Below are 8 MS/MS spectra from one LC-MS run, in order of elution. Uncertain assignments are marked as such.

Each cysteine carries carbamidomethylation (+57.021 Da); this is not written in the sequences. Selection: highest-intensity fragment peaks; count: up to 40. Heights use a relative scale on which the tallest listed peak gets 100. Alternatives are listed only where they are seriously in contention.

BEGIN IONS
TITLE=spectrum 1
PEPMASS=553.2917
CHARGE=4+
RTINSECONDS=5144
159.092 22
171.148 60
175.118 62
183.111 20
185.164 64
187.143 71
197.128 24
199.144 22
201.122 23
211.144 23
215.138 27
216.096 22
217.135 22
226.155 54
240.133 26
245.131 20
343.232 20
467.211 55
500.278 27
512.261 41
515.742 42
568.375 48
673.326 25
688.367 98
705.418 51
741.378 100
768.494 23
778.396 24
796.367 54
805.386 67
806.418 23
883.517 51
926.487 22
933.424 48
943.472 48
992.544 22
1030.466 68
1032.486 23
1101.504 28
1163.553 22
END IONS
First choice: LVEKPSPLMLAPHDFCNIK via the M+1 peak
Confidence: 0.90
Modifications: only the fixed ones
Chemical formula: C100H161N25O27S2
Monoisotopic mass: 2208.1435 Da
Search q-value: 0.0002
Protein: Coatomer subunit beta (MEDL_36362, A0A8S3SQH0)
Organism: Mytilus edulis
Neutral mass: 2209.138 Da (M+1 peak)
Explained peaks: a2+ at 185.164 | y7++ at 467.211 | y8++ at 515.742 | y11++ at 673.326 | b18+++ at 688.367 | y13++ at 778.396 | y6+ at 796.367 | y7+ at 933.424 | y8+ at 1030.466 | y9+ at 1101.504

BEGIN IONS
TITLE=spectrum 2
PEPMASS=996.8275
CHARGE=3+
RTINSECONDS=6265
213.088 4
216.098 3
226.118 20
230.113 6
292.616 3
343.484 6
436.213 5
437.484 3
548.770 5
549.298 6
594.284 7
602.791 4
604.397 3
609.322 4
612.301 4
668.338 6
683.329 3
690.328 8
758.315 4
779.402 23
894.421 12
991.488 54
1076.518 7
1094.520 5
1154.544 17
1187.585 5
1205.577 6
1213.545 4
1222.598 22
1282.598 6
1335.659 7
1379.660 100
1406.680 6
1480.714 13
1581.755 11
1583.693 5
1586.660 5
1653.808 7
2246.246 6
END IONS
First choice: GTLQGHGGWVTQIATTPQYPDMVLSSSR via the M+1 peak
Confidence: 0.90
Modifications: none
Chemical formula: C130H203N37O42S
Monoisotopic mass: 2986.4607 Da
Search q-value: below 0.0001
Protein: Small ribosomal subunit protein RACK1 (MEDL_12406, A0A8S3QLL6)
Organism: Mytilus edulis
Neutral mass: 2987.461 Da (M+1 peak)
Explained peaks: internal-PD at 213.088 | internal-PQ at 226.118 | internal-TQ at 230.113 | y4+ at 436.213 | y5+ at 549.298 | b12-H2O++ at 602.791 | b13++ at 668.338 | y12++ at 690.328 | y7+ at 779.402 | b9+ at 894.421 | y9+ at 991.488 | b11-H2O+ at 1076.518 | b11+ at 1094.520 | y10+ at 1154.544 | b12-NH3+ at 1205.577 | b12+ at 1222.598 | y11+ at 1282.598 | b13+ at 1335.659 | y12+ at 1379.660 | y26-NH3++ at 1406.680 | y13+ at 1480.714 | y14+ at 1581.755

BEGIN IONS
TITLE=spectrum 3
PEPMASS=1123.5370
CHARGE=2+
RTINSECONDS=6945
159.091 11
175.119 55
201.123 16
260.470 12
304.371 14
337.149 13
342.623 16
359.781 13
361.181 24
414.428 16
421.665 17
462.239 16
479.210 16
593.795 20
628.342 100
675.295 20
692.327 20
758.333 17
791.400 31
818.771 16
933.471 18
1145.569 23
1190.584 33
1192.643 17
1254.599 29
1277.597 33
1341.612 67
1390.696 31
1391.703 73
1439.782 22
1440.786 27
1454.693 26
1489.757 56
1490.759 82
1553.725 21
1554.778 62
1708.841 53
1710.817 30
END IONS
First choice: DLYSNVVLSGGTTM[+15.9949]YPGIADR via the M+1 peak
Confidence: 0.80
Next best: DLYSN[+0.9840]VVLSGGTTM[+15.9949]YPGIADR (confidence 0.10)
Protein: ACTB_G1 (MEDL_8988, A0A8S3QH94)
Organism: Mytilus edulis
Neutral mass: 2245.059 Da (M+1 peak)
Explained peaks, assuming the first: y1+ at 175.119 | a2+ at 201.123 | y3+ at 361.181 | b4+ at 479.210 | y6+ at 628.342 | b6-NH3+ at 675.295 | b6+ at 692.327 | b7+ at 791.400 | y12-CH4SO+ at 1190.584 | y12+ at 1254.599 | y13+ at 1341.612 | y14-CH4SO+ at 1390.696 | y14-CH4SO+ 13C at 1391.703 | b14+ at 1454.693

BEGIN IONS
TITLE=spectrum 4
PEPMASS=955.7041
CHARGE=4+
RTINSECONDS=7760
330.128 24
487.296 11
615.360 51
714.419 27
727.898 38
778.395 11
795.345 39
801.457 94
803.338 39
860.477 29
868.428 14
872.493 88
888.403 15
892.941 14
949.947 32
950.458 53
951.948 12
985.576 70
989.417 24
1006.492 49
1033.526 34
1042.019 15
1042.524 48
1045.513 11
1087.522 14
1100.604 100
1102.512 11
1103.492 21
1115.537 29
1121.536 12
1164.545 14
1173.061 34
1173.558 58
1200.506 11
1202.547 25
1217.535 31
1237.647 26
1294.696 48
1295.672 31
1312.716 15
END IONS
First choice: DVDETKDWIDEKDFALNNDNFGHDLASVQALQR via the M+1 peak
Confidence: 0.99
Modifications: none
Chemical formula: C165H248N46O59
Monoisotopic mass: 3817.7820 Da
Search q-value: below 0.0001
Protein: SPTA (MEDL_68691, A0A8S3VPY6)
Organism: Mytilus edulis
Neutral mass: 3818.787 Da (M+1 peak)
Explained peaks: b3+ at 330.128 | y4+ at 487.296 | y5+ at 615.360 | y6+ at 714.419 | y14++ at 778.395 | b13++ at 795.345 | y7+ at 801.457 | b7+ at 803.338 | y8+ at 872.493 | y16++ at 892.941 | y17++ at 949.947 | b16-H2O++ at 951.948 | y9+ at 985.576 | b8+ at 989.417 | y18++ at 1006.492 | y19-NH3++ at 1033.526 | y19++ at 1042.019 | y19++ 13C at 1042.524 | y10+ at 1100.604 | b9+ at 1102.512 | y20++ at 1115.537 | y21-NH3++ at 1164.545 | y21++ at 1173.061 | y21++ 13C at 1173.558 | b10-NH3+ at 1200.506 | b10+ at 1217.535 | y11+ at 1237.647 | y12+ at 1294.696

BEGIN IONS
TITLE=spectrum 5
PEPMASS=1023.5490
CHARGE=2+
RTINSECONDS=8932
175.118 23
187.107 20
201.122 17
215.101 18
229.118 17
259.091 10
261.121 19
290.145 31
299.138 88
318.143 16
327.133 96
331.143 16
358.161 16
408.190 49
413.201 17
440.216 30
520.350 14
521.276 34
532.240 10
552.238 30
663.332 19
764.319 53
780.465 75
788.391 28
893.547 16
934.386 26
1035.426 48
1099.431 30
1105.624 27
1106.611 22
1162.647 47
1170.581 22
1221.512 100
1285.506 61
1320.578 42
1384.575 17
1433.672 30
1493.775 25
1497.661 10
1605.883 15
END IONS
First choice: YYILGCLGPDIPYFILK via the M+1 peak
Confidence: 0.90
Modifications: only the fixed ones
Chemical formula: C101H149N19O24S
Monoisotopic mass: 2044.0744 Da
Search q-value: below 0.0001
Protein: Uncharacterized protein (MEDL_56163, A0A8S3UCR0)
Organism: Mytilus edulis
Neutral mass: 2045.083 Da (M+1 peak)
Explained peaks: a2+ at 299.138 | b2+ at 327.133 | internal-LGC at 331.143 | internal-PYF at 408.190 | b3+ at 440.216 | y4+ at 520.350 | internal-IPYF at 521.276 | y6+ at 780.465 | y7+ at 893.547 | y9+ at 1105.624 | y10+ at 1162.647

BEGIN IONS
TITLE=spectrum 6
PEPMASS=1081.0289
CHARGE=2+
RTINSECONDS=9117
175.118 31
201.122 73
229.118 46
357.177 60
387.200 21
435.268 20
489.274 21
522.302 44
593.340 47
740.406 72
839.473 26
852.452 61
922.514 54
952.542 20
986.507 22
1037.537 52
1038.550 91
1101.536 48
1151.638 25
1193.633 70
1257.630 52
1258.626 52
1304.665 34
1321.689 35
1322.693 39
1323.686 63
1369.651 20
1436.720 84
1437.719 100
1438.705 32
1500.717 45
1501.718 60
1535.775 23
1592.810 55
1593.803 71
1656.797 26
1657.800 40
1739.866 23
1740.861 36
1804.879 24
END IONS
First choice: DLQFGVDQGVDM[+15.9949]VFASFIR via the M+1 peak
Confidence: 0.99
Modifications: oxidation on M12
Chemical formula: C97H146N24O30S
Monoisotopic mass: 2159.0357 Da
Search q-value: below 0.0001
Protein: Pyruvate kinase (MEDL_53070, A0A8S3U4G4)
Organism: Mytilus edulis
Neutral mass: 2160.043 Da (M+1 peak)
Explained peaks: y1+ at 175.118 | a2+ at 201.122 | b2+ at 229.118 | b3+ at 357.177 | y3+ at 435.268 | y4+ at 522.302 | y5+ at 593.340 | y6+ at 740.406 | y7+ at 839.473 | y8-CH4SO+ at 922.514 | y8+ at 986.507 | y9-CH4SO+ at 1037.537 | y9-CH4SO+ 13C at 1038.550 | y9+ at 1101.536 | y11-CH4SO+ at 1193.633 | y11+ at 1257.630 | y11+ 13C at 1258.626 | y12-CH4SO+ at 1321.689 | y12-CH4SO+ 13C at 1322.693 | y12-CH4SO+ 13C2 at 1323.686 | y13-CH4SO+ at 1436.720 | y13-CH4SO+ 13C at 1437.719 | y13+ at 1500.717 | y13+ 13C at 1501.718 | y14-CH4SO+ at 1535.775 | y15-CH4SO+ at 1592.810 | y15-CH4SO+ 13C at 1593.803 | y15+ at 1656.797 | y15+ 13C at 1657.800 | y16-CH4SO+ at 1739.866 | y16-CH4SO+ 13C at 1740.861

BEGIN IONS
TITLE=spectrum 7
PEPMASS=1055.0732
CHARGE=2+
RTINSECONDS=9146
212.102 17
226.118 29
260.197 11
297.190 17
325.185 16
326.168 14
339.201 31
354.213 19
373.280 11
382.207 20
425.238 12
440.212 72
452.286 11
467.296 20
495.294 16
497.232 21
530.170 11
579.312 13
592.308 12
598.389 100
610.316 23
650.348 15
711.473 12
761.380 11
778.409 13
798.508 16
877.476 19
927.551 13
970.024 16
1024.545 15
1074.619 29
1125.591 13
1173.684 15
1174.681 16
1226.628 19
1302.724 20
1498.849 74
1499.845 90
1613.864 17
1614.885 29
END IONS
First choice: LGPGGLDPVEVFESLPQILK via the M+1 peak
Confidence: 0.65
Next best: another sequence or form (confidence 0.35)
Neutral mass: 2108.132 Da (M+1 peak)
Explained peaks: internal-GPG at 212.102 | internal-PQ at 226.118 | y2+ at 260.197 | a4+ at 297.190 | b4+ at 325.185 | internal-LDP at 326.168 | internal-LPQ at 339.201 | a5+ at 354.213 | y3+ at 373.280 | b5+ at 382.207 | internal-LDPV at 425.238 | internal-PGGLD at 440.212 | internal-LPQI at 452.286 | a6+ at 467.296 | b6+ at 495.294 | b7-H2O+ at 592.308 | y5+ at 598.389 | b7+ at 610.316 | y6+ at 711.473 | y7+ at 798.508 | y8+ at 927.551 | y9+ at 1074.619 | y10+ at 1173.684 | y10+ 13C at 1174.681 | y11+ at 1302.724 | y13+ at 1498.849 | y13+ 13C at 1499.845 | y14+ at 1613.864

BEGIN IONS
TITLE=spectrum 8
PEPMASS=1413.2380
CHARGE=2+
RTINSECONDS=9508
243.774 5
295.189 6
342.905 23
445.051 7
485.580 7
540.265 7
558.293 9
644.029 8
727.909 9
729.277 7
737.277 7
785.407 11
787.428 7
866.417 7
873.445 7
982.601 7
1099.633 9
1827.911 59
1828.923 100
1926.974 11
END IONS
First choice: NLTDLIDLVPNLCEDLLSSVDQPLK via the M+1 peak
Confidence: 0.60
Next best: another sequence or form (confidence 0.40)
Neutral mass: 2824.461 Da (M+1 peak)
Explained peaks: b5-NH3+ at 540.265 | b7+ at 785.407 | y10+ at 1099.633 | y16+ at 1827.911 | y16+ 13C at 1828.923 | y17+ at 1926.974

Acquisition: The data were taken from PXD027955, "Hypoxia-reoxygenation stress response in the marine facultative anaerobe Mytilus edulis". Sample organism: Mytilus edulis. The protease used was trypsin. Spectra from Q Exactive.